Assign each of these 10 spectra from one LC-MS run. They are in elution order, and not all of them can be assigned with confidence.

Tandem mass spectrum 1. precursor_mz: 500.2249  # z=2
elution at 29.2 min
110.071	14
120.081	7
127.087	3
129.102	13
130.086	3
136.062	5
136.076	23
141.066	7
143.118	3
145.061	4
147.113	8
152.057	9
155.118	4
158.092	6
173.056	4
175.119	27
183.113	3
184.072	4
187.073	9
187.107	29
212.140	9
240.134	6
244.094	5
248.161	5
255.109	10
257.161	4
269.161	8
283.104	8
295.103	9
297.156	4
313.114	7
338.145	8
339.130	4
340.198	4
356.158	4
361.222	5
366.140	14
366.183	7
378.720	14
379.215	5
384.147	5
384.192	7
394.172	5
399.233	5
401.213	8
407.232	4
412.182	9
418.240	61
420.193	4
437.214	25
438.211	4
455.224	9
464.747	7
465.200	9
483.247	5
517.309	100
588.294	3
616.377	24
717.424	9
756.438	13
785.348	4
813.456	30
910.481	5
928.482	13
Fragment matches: y_1-H2O at 129.102, y_1-NH3 at 130.086, imm Y at 136.076, y_1 at 147.113, a_2 at 187.107, y_2 at 248.161, y_7 at 785.348
Peptide candidates:
1. DVDGAYMTK (prob. 55%)

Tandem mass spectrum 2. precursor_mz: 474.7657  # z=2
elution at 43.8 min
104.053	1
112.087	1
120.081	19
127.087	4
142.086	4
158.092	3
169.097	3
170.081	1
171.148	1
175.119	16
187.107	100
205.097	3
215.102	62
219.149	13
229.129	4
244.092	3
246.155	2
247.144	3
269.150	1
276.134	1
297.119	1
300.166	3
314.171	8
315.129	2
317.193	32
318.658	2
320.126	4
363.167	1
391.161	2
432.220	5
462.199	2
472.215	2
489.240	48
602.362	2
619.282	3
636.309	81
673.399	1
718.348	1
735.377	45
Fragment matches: imm R-NH3 at 112.087, imm F at 120.081, y_1-NH3 at 158.092, y_1 at 175.119, b_2 at 205.097, y_2-NH3 at 229.129, y_2 at 246.155, b_3 at 276.134, y_3-NH3 at 300.166, y_3 at 317.193, y_6 at 602.362, y_7 at 673.399
Peptide candidates:
1. FGAALATAAR (prob. 85%)
Modified residues: none; Backbone bonds with an ion: 6 of 9; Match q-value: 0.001
Probably mixed in: DVVFGDAAR (2+), giving b_2 at 215.102, b_3 at 314.171, y_4 at 432.220, y_5 at 489.240, y_6 at 636.309, y_7 at 735.377

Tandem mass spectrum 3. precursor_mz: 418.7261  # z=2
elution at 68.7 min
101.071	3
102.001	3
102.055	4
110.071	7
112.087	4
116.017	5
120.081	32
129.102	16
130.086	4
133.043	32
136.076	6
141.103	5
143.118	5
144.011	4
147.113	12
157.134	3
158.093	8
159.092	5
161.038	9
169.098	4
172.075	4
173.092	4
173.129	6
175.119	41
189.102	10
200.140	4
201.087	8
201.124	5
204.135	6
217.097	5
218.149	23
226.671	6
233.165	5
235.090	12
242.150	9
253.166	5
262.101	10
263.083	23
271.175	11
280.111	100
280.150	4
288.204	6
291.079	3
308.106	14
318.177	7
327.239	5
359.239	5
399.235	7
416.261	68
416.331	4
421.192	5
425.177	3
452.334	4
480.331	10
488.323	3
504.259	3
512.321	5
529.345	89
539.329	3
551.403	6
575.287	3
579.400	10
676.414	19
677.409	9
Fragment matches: none made
Peptide candidates: unassigned

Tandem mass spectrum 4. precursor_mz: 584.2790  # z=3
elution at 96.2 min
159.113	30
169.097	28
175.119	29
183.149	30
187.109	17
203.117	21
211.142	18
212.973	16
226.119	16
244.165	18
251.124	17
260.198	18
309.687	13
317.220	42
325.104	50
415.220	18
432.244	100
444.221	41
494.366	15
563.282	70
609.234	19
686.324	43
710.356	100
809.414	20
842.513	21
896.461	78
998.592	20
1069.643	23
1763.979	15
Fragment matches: y_1 at 175.119, y_4 at 444.221, y_10-NH3 2+ at 563.282, b_5 at 609.234, y_6 at 686.324, y_8 at 896.461
Peptide candidates:
1. FC[+57.0215]SDVVFPLNQPGDR (prob. 90%)
Modified residues: carbamidomethylation on C2; Backbone bonds with an ion: 5 of 14; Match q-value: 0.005

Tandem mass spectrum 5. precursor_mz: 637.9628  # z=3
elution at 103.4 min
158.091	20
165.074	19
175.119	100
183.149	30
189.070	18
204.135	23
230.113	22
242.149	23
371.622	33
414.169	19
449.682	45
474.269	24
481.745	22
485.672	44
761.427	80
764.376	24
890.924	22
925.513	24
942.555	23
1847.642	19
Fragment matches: none made
Peptide candidates: unassigned

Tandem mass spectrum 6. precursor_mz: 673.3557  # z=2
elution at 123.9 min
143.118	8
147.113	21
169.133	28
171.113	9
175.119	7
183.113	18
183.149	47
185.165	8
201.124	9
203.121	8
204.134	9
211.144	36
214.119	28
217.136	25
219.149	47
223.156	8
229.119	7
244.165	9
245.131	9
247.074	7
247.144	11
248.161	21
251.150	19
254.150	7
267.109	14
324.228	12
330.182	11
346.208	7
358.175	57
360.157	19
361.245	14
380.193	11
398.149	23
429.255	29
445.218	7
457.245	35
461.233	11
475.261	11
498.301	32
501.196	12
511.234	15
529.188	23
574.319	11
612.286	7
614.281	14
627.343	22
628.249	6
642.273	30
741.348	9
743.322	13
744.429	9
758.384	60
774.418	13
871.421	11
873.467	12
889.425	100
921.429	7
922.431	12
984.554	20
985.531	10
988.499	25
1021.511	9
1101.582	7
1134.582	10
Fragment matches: none made
Peptide candidates: no peptide assigned

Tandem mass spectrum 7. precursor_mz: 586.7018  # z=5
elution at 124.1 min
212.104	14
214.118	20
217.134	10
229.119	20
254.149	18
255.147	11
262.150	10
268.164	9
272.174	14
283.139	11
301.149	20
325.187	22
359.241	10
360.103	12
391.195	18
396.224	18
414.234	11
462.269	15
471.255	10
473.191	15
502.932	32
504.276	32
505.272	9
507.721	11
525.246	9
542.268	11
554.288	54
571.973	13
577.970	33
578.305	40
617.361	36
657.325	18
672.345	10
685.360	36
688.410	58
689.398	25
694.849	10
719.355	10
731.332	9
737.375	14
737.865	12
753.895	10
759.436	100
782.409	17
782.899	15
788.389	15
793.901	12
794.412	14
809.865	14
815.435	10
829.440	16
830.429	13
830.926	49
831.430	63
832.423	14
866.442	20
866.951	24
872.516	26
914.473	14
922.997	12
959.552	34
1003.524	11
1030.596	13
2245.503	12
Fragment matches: y_4-NH3 2+ at 229.119, y_3 at 359.241, int DED at 360.103, int LDED at 473.191, y_13 3+ at 502.932, y_15 3+ at 554.288, y_16 3+ at 577.970, y_16 3+ iso1 at 578.305, y_12 2+ at 685.360, y_13 2+ at 753.895, y_14 2+ at 782.409, y_15 2+ at 830.926, y_15 2+ iso1 at 831.430, y_16 2+ at 866.442, y_16 2+ iso1 at 866.951, y_17-NH3 2+ at 914.473, y_17 2+ at 922.997
Peptide candidates:
1. ALLDEDIEWIAPGHGFLMGRPHDAIR (prob. 90%)
Modified residues: none; Backbone bonds with an ion: 7 of 25; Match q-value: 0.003

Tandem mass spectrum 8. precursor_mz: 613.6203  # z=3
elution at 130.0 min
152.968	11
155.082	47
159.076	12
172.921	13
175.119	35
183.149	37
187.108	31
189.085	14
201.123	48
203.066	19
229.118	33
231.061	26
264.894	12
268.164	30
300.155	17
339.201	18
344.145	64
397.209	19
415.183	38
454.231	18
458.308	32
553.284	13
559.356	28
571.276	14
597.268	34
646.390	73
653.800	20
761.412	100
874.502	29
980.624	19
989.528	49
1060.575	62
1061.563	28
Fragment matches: none made
Peptide candidates: no reliable match

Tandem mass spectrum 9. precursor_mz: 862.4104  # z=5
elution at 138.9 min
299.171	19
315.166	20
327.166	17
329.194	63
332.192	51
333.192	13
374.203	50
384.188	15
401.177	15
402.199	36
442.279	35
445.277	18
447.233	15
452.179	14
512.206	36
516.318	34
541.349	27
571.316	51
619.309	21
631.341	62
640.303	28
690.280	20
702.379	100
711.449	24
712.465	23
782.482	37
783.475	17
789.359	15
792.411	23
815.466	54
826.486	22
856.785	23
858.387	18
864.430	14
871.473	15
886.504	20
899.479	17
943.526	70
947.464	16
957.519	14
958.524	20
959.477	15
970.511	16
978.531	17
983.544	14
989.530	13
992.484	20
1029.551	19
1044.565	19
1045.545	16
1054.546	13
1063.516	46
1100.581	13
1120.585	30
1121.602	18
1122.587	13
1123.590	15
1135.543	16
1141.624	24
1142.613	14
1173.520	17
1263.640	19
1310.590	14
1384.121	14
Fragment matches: none made
Peptide candidates: no reliable match
A peptide near this m/z would explain some peaks: YIDQVIGGTNC[+57.0215]VYAAMNGLVLPGR (3+), giving y_3 at 329.194, y_4 at 442.279, y_5 at 541.349, b_5 at 619.309, y_7 at 711.449

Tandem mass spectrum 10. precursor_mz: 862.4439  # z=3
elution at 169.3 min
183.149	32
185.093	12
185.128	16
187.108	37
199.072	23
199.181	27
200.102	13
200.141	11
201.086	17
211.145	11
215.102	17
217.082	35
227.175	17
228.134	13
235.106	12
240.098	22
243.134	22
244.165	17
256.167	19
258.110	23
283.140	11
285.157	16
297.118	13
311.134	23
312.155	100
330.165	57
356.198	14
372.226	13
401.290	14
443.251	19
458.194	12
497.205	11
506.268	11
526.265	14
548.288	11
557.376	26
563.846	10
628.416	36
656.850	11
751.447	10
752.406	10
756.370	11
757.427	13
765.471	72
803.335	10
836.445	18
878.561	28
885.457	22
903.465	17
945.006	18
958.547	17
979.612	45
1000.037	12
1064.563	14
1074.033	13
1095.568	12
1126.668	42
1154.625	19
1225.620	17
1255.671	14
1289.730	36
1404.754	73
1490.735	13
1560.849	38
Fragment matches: none made
Peptide candidates: unassigned

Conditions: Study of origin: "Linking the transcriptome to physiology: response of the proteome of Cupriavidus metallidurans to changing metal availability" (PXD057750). Organism(s): Cupriavidus metallidurans CH34. Cupriavidus metallidurans CH34 and its plasmid-free derivative AE104 were challenged with a toxic metal mix or starved of metals with EDTA and compared with untreated controls. Label-free bottom-up proteomics measured the proteome changes after 3 hours (1.5 cell duplications), in soluble and membrane fractions. Experimental condition: medium: Tris-buffered mineral salt medium with sodium gluconate. The digesting enzyme was trypsin. Instrument = Orbitrap Exploris 480; fragmentation = HCD.